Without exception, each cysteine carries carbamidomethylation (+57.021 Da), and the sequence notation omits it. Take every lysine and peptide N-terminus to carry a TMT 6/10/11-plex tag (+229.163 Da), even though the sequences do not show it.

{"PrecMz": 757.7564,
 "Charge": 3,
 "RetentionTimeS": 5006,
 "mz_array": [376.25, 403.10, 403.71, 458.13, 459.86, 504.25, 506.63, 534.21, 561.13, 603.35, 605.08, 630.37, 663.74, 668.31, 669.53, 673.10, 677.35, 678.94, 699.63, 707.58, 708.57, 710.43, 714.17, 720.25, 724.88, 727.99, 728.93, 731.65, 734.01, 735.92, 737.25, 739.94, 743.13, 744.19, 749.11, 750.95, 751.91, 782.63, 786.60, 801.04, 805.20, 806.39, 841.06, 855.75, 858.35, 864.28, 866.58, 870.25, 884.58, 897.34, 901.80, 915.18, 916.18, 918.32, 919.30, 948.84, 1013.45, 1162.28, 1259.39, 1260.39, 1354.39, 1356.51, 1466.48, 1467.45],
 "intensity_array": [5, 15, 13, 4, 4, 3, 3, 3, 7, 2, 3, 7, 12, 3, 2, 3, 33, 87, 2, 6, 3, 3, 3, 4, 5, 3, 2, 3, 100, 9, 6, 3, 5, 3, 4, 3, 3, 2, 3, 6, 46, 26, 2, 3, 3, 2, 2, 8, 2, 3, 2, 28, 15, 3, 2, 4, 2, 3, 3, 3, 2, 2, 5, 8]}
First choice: SNIGAEGGPPPFLPFGQK (confidence 0.99)
Modified residues: only the fixed ones
Mass error: +0.4 ppm
Matched intensity: 71%
Protein: Tudor domain-containing protein 3 (Tdrd3, Q91W18)
Residues: 173-190
Organism: Mus musculus
Neutral mass: 2270.247 Da
Ion assignments: 734.01 [b13++], 678.94 [y10++], 805.20 [y5], 677.35 [b12++], 915.18 [b8], 806.39 [y5 iso1], 916.18 [b8 iso1], 403.71 [y5++], 735.92 [y12++], 630.37 [y9++], 561.13 [y3], 801.04 [b6], 1466.48 [b13], 918.32 [y6], 1259.39 [y9], 506.63 [b9++], 1260.39 [y9 iso1], 858.35 [b7], 504.25 [y2], 864.28 [y15++], 919.30 [y6 iso1], 1356.51 [y10]

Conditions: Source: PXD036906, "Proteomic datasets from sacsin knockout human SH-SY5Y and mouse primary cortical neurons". The biological source of the sample is Mus musculus. The sample was digested using trypsin. The fragments were produced by CID. Low-resolution MS/MS; allow 0.5 m/z on fragment masses.